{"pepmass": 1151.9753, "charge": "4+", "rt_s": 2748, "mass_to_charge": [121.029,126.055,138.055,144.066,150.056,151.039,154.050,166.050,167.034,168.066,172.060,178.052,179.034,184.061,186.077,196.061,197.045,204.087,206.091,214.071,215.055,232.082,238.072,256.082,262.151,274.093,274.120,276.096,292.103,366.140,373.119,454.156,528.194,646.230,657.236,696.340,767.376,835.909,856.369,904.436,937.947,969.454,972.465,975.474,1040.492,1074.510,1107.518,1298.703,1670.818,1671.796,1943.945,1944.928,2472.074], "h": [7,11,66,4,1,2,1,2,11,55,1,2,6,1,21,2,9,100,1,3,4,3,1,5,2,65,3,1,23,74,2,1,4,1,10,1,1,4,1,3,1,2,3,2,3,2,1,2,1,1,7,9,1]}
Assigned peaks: no assignments
Peptide call: no peptide assigned
Precursor neutral mass: 4603.872 Da

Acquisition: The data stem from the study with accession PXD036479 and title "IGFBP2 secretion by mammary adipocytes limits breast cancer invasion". The origin of the sample is Homo sapiens. Conditions of this sample: material: conditioned medium; extract: GFP-trap immunoprecipitation after DTBP cross-linking. Peptides were produced with trypsin as the protease. Recorded with HCD fragmentation (instrument: Q Exactive HF).